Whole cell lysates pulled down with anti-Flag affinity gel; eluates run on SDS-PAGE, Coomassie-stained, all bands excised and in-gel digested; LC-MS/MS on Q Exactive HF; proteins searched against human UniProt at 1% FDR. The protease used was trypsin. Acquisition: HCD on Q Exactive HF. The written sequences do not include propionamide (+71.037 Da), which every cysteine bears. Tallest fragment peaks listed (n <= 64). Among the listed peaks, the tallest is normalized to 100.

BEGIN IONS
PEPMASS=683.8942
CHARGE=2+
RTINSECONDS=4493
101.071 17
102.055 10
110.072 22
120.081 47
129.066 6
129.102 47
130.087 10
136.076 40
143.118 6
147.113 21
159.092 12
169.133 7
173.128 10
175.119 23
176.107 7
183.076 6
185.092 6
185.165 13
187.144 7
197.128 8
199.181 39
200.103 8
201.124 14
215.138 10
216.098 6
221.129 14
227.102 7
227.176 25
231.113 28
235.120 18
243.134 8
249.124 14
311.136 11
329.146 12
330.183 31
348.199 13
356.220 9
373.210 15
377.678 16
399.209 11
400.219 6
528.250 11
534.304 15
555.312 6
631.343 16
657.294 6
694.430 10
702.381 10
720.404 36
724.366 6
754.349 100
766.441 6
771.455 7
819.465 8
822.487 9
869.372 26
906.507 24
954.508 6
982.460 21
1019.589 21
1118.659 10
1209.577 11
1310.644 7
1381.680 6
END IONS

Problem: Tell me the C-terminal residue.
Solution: Lysine, i.e. K.

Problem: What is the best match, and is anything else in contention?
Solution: FTVISVPHLPEK
Confidence: 99%

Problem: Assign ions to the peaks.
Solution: 102.055 Imm-E; 110.072 Imm-H; 120.081 Imm-F; 129.102 y1-H2O; 130.087 y1-NH3; 147.113 y1; 221.129 a2; 231.113 b2-H2O; 249.124 b2; 330.183 b3-H2O; 373.210 y3; 720.404 y6; 906.507 y8; 1019.589 y9; 1118.659 y10

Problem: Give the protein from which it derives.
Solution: Sorting nexin-33 (SNX33, Q8WV41), residues 281 to 292.